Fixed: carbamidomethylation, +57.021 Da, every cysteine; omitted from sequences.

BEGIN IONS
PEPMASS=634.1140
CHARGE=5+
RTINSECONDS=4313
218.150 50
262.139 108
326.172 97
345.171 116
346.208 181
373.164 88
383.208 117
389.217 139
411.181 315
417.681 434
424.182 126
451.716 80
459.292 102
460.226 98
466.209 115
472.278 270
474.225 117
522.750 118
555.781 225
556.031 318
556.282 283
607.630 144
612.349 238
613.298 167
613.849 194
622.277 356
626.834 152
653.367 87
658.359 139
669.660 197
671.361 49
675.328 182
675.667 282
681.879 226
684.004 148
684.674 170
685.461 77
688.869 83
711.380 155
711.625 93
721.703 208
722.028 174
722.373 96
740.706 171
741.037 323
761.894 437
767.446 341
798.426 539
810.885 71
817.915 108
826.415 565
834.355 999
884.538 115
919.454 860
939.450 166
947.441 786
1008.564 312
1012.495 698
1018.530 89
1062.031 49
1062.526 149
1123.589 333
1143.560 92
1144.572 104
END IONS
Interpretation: LCHPNPDLPVWWECGPHDRDLLIGAAK
Confidence: 99%
PTMs: only the fixed ones
Intensity explained: 57%
Bonds covered: 15 of 26
From protein: Chromodomain-helicase-DNA-binding protein 9 (CHD9, Q3L8U1)
Location: 1950-1976
Marked peaks: b7 (834.355), y16^2 (919.454), b8 (947.441), y17^2 (1012.495), y15^2 (826.415), y14^2 (761.894), b7^2 (417.681), b5 (622.277), y19^3 13C (741.037), b3 (411.181), y17^3 13C (675.667), y13^2 (681.879), y17^3 (675.328), y4 (346.208), y19^3 (740.706), internal-PNPD (424.182), b9^2 (522.750), internal-PVW (383.208), b8^2 (474.225), internal-WW-CO (345.171), b10 13C (1144.572), y5 (459.292), internal-PDL (326.172), b10 (1143.560), internal-WW (373.164), y12^2 (653.367), y7 (685.461), y2 (218.150), y18^2 (1062.031)

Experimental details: The material is from Homo sapiens. Conditions of this sample: strain: U2OS; treatment: hydroxyurea; time: 2 h; extract: His10-SUMO-2 conjugate purification (denaturing). Enzymatic digestion was performed using trypsin. Fragmentation used: HCD.